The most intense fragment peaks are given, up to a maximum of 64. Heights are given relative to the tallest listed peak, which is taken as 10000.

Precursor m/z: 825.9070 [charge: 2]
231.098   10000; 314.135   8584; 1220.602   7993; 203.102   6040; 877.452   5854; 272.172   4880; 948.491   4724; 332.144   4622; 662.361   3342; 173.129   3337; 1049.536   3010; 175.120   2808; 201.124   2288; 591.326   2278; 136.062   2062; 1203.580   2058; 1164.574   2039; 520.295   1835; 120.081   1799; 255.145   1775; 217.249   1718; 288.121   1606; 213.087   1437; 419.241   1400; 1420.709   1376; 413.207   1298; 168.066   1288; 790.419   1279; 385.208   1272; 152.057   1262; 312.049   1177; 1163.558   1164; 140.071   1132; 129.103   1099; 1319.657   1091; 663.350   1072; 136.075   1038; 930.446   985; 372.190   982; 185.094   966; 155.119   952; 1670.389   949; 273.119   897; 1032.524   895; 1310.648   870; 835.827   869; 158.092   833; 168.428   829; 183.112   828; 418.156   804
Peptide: TETVGNTASQAATFPR (almost certain, 99%)
Modifications: none | Monoisotopic mass: 1649.8009 Da | Matched intensity: 76% | Protein: Cytidylate kinase (cmk, B4ET26) | Protein positions: 93-108 | Measured neutral mass: 1649.799 Da | Residues the ladder does not order: T1-E2, G5-N6, A12-T13
Fragment assignments: {"175.12": "y1", "272.17": "y2", "419.24": "y3", "591.33": "y5", "662.36": "y6", "790.42": "y7", "877.45": "y8", "948.49": "y9", "1049.54": "y10", "1220.60": "y12", "1319.66": "y13", "1420.71": "y14", "231.10": "b2", "332.14": "b3", "158.09": "y1-NH3", "255.15": "y2-NH3", "1203.58": "y12-NH3", "213.09": "b2-H2O", "314.14": "b3-H2O", "413.21": "b4-H2O", "203.10": "a2", "173.13": "int. TV-CO", "183.11": "int. TV-H2O", "201.12": "int. TV", "273.12": "int. GNT", "372.19": "int. TVGN", "120.08": "imm F"}

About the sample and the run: Organisms in this study: Candida albicans and Proteus mirabilis HI4320. Recorded for this sample: strain: HI4320; medium: KBM cell culture medium; treatment: none (unconditioned medium); time: 5 h. Protease: trypsin. MS instrument: Q Exactive HF.